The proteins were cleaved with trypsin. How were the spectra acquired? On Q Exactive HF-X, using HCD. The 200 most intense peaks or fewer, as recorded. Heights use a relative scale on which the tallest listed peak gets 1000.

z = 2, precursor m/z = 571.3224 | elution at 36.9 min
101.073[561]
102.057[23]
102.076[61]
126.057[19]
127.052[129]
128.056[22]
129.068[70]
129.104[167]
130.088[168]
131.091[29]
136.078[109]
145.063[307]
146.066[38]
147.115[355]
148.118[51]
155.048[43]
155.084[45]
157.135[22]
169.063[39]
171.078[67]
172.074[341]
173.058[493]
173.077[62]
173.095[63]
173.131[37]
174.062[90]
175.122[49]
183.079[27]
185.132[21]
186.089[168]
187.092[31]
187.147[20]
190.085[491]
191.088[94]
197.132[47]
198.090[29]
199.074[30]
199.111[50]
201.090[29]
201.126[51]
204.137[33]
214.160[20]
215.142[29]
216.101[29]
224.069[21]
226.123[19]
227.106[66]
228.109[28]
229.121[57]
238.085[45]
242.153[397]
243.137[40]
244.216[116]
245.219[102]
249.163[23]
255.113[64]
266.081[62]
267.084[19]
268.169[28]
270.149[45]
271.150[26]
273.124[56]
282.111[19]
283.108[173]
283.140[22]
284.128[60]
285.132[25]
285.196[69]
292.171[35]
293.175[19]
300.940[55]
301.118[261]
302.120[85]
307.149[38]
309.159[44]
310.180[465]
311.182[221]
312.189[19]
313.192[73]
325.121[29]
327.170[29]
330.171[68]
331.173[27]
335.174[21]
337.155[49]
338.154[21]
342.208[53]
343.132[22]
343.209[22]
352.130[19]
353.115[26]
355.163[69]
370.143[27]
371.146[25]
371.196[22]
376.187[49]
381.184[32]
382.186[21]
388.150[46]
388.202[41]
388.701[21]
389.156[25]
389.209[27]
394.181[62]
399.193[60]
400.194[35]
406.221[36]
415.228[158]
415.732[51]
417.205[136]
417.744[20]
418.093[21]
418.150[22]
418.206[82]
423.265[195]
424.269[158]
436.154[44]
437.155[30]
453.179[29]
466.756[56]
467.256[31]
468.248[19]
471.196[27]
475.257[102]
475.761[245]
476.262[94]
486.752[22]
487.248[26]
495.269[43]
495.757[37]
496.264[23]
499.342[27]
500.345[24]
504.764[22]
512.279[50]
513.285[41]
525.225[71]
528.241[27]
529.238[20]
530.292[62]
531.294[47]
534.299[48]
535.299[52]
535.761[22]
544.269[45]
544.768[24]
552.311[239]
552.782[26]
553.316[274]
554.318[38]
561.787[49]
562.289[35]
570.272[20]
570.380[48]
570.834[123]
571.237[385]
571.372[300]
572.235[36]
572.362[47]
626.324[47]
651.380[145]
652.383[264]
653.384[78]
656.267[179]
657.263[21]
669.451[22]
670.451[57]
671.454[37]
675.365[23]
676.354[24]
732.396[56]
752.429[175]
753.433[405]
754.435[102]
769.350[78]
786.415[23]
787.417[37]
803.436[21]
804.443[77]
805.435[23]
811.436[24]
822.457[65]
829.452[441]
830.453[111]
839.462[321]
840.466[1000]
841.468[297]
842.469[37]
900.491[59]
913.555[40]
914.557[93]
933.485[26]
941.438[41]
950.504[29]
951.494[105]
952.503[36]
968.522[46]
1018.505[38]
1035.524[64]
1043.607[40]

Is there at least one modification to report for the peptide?
None to report.

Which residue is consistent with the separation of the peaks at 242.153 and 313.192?
It works out to 71.039, which fits alanine (A) (residue mass 71.037).

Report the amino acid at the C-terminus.
K, that is, lysine.

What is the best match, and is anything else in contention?
GALAPGTVVGDGK, 99%

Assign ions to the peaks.
a2 = 101.073 | a2 iso1 = 102.076 | b2 = 129.068 | y1-H2O = 129.104 | y1-NH3 = 130.088 | y1-NH3 iso1 = 131.091 | y1 = 147.115 | y1 iso1 = 148.118 | y2 = 204.137 | a3 = 214.160 | APG internal = 226.123 | b3 = 242.153 | a4 = 285.196 | b4 = 313.192 | APGT internal = 327.170 | VVGD internal = 371.196 | y4 = 376.187 | y9-H2O^2 = 406.221 | y9^2 = 415.228 | y9^2 iso1 = 415.732 | y5 = 475.257 | y12-NH3^2 = 534.299 | y8 = 732.396 | y9-H2O = 811.436 | y9 = 829.452 | y9 iso1 = 830.453 | y10 = 900.491
Likely co-fragmented peptide: DGQSTVELYK (2+), giving b2 = 173.058 | b3 = 301.118 | y2 = 310.180 | b4 = 388.150 | y3 = 423.265 | y4 = 552.311 | y5 = 651.380 | y6 = 752.429 | y7 = 839.462